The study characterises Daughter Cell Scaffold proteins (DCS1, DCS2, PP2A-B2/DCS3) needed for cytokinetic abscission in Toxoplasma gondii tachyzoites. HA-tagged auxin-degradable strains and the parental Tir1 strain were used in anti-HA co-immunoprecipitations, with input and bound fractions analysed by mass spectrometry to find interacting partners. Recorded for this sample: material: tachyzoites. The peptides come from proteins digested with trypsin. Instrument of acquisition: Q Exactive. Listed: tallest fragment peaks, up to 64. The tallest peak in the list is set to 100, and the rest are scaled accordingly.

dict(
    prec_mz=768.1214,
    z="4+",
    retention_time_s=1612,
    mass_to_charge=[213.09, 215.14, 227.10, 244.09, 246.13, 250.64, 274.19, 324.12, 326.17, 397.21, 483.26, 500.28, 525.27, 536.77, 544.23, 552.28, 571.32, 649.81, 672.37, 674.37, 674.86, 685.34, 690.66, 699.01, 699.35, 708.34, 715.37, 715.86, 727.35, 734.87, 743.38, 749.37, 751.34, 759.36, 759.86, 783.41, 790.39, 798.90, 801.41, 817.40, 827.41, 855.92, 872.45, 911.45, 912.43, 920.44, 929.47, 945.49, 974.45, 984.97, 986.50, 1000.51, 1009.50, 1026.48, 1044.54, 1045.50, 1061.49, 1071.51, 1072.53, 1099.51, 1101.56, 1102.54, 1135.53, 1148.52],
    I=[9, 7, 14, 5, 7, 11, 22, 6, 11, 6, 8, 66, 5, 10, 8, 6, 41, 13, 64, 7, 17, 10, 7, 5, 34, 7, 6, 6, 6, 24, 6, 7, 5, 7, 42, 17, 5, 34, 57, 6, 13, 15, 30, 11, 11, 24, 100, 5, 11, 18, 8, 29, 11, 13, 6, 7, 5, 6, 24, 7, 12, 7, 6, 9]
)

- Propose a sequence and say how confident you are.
  REEEKTVEAPEVAQGGEETAGAETAPEVR
P(correct): 0.99

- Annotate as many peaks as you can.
  274.19 is y2 +VR, 500.28 is y4 +PE, 250.64 is y4^2, 571.32 is y5 +A, 672.37 is y6 +T, 801.41 is y7 +E, 929.47 is y9 +GA, 1000.51 is y10 +A, 1101.56 is y11 +T, 544.23 is b4, 872.45 is b7 +KTV, 1072.53 is b9 +EA, 536.77 is b9^2, 649.81 is b11^2 +PE, 699.35 is b12^2 +V, 734.87 is b13^2 +A, 798.90 is b14^2 +Q, 827.41 is b15^2 +G, 855.92 is b16^2 +G, 920.44 is b17^2 +E, 984.97 is b18^2 +E, 690.66 is b19^3 +T, 1099.51 is b21^2 +AG, 483.26 is y4-NH3, 911.45 is y9-H2O, 912.43 is y9-NH3, 790.39 is b14-NH3^2, 1026.48 is b19-H2O^2, 227.10 is internal PE, 244.09 is internal GGE, 326.17 is internal PEV, 397.21 is internal VEAP, 525.27 is internal PEVAQ

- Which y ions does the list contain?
  y2, y4, y5, y6, y7, y9, y10 and y11.